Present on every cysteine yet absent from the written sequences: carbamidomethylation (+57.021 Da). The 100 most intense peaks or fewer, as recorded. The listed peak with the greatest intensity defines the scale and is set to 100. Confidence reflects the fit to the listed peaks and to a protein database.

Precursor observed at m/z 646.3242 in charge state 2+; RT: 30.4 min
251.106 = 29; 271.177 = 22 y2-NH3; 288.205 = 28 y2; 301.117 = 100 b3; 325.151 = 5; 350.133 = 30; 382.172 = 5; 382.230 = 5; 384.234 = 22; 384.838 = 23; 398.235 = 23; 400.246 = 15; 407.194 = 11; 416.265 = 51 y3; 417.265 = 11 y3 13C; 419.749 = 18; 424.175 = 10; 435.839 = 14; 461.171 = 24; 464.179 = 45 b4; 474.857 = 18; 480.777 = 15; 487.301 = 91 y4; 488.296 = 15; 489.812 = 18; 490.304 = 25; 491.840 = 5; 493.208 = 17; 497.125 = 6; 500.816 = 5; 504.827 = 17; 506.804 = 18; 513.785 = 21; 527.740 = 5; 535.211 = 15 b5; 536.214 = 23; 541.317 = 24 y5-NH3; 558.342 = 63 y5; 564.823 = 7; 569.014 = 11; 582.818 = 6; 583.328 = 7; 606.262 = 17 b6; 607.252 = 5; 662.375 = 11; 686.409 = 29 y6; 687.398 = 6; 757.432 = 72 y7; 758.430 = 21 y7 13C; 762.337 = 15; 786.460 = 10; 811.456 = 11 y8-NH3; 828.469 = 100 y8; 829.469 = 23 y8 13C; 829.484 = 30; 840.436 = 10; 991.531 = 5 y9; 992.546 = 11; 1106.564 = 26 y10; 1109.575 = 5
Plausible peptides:
  [+43.0058]-AADYAAQAAQLR | 90%
Modified residues: carbamylation on the N-terminus; Error: +1.7 ppm; Intensity explained: 57%; Neutral mass: 1290.634 Da; Residues the ladder does not order: A1-A2, L11-R12

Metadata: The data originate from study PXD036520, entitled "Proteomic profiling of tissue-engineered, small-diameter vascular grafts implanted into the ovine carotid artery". The biological source of the sample is Ovis aries. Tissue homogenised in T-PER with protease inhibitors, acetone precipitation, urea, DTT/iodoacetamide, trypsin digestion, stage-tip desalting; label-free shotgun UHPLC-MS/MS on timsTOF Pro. Digested with trypsin. Acquisition instrument: timsTOF Pro.